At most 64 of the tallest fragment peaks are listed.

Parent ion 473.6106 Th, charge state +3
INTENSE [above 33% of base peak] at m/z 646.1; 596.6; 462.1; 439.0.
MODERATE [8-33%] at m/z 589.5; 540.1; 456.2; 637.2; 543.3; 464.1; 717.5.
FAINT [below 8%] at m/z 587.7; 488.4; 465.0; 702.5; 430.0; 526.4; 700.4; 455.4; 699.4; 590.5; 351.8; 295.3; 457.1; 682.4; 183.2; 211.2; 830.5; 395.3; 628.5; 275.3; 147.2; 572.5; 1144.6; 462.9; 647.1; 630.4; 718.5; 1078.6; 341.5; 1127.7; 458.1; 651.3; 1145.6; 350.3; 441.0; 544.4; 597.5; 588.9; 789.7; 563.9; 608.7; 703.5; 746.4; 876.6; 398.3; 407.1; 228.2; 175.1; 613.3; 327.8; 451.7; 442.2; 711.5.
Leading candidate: KVLSDSSLTNVKK (firm, 99%)
Modifications: none; Theoretical neutral mass: 1417.8140 Da; Precursor error: -2.9 ppm; Matched intensity: 72%; Bond coverage: 10 of 12; Neutral mass: 1417.810 Da; Order not fixed by the main ion series: S4-D5, N10-V11
Peaks accounted for: y(12)++ (646.1), y(11)++ (596.6), y(8)++ (439.0), y(5) (589.5), y(10)++ (540.1), b(12)++ or y(12)-H2O++ (637.2), b(5) (543.3), b(7) (717.5), y(4) (488.4), y(6) (702.5), y(8)-H2O++ (430.0), b(5)-NH3 (526.4), b(7)-NH3 (700.4), b(7)-H2O (699.4), y(5) 13C (590.5), y(6)++ (351.8), y(5)++ (295.3), b(2)-NH3 (211.2), b(8) (830.5), y(7)++ (395.3), y(2) (275.3), y(1) (147.2), b(11) (1144.6), b(6) (630.4), b(7) 13C (718.5), y(10) (1078.6), b(11)-NH3 (1127.7), b(11) 13C (1145.6), b(5) 13C (544.4), y(6) 13C (703.5), y(8) (876.6), b(2) (228.2)

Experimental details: The sample was sourced from Magallana gigas. Experimental condition: material: gill mitochondria. Peptides were produced with trypsin as the protease. Peptide fragmentation: CID. Low-resolution MS/MS; allow 0.5 m/z on fragment masses.